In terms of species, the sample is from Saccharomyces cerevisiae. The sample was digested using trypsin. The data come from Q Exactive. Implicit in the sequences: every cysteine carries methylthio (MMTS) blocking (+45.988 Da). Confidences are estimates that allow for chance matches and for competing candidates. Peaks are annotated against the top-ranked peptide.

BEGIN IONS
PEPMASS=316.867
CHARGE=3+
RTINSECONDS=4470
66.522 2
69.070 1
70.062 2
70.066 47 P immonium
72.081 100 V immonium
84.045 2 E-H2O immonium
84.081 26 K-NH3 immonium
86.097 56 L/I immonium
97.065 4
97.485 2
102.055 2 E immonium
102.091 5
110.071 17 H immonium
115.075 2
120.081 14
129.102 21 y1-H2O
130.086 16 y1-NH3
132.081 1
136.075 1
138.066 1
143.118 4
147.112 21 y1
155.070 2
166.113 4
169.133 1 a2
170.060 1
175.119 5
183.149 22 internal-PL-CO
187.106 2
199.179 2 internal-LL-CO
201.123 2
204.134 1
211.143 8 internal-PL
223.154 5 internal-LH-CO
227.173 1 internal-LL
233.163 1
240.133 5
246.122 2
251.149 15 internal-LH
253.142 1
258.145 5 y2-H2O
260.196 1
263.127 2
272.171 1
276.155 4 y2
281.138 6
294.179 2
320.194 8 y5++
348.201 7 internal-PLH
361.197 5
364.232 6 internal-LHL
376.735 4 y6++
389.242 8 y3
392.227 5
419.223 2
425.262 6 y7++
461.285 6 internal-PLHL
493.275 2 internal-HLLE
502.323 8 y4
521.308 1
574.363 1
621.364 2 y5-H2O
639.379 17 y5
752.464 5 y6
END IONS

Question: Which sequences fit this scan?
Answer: VPLHLLEK
P(correct): 0.99

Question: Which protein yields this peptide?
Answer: Actin-like protein ARP8 (ARP8, Q12386), residues 151 to 158.

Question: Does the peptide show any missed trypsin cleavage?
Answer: None were missed.